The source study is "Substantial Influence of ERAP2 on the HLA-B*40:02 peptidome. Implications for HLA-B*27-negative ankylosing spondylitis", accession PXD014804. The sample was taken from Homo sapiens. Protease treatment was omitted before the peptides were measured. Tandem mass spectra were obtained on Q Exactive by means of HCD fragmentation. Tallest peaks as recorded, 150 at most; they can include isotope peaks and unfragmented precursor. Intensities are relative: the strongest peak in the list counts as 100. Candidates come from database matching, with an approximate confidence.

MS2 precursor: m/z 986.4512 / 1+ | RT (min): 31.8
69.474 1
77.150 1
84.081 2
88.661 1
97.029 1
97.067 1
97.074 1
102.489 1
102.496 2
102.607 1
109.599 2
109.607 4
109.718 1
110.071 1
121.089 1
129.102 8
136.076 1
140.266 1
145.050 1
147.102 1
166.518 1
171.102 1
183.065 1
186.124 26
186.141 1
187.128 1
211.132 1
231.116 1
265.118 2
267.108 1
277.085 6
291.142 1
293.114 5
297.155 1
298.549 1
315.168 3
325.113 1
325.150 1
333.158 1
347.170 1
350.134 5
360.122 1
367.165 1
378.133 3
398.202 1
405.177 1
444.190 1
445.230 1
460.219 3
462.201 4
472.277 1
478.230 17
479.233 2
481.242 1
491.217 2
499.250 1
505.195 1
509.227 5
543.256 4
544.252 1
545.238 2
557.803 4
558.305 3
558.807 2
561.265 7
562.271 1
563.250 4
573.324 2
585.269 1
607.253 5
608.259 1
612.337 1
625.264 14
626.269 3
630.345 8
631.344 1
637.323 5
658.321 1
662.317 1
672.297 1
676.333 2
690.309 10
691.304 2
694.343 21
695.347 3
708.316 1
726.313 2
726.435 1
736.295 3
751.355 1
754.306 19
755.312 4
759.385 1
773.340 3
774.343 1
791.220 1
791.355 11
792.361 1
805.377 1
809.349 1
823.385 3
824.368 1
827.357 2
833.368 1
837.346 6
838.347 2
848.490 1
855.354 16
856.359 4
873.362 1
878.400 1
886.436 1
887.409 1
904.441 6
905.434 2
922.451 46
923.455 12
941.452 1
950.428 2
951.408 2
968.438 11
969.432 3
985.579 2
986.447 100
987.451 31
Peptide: YEGKM[+15.9949]ETL 99%
Modified residues: oxidation on M5; Precursor mass error: +1.3 ppm; Matched intensity: 83%; Bonds covered: 7 of 7; From protein: E3 ubiquitin-protein ligase CBL (CBL, P22681); Protein's organism: Homo sapiens; Neutral mass: 985.444 Da; Order taken from the database: none
Annotated peaks:
imm(K-NH3)	84.081
imm(Y)	136.076
int. GK	186.124
int. GK 13C	187.128
a2	265.118
int. M[+15.9949]E	277.085
b2	293.114
int. EGK-H2O	297.155
int. EGK	315.168
int. GKM[+15.9949]	333.158
b3	350.134
int. M[+15.9949]ET-H2O	360.122
int. M[+15.9949]ET	378.133
int. KM[+15.9949]E	405.177
y4-CH4SO	445.230
b4-H2O	460.219
int. EGKM[+15.9949]	462.201
b4	478.230
b4 13C	479.233
y4-H2O	491.217
y4	509.227
b5-CH4SO	561.265
b5-CH4SO 13C	562.271
y5-CH4SO	573.324
b5-H2O	607.253
b5-H2O 13C	608.259
b5	625.264
b5 13C	626.269
y6-CH4SO	630.345
y6-CH4SO 13C	631.344
y5	637.323
y6-H2O	676.333
b6-CH4SO	690.309
y6	694.343
y6 13C	695.347
a6	726.313
b6-H2O	736.295
b6	754.306
b6 13C	755.312
y7-CH4SO	759.385
b7-CH4SO	791.355
b7-CH4SO 13C	792.361
y7-H2O	805.377
y7	823.385
a7	827.357
b7-H2O	837.346
b7-H2O 13C	838.347
b7	855.354
b7 13C	856.359
prec-CH4SO	922.451
prec-CH4SO 13C	923.455
prec-H2O	968.438
prec	986.447
prec 13C	987.451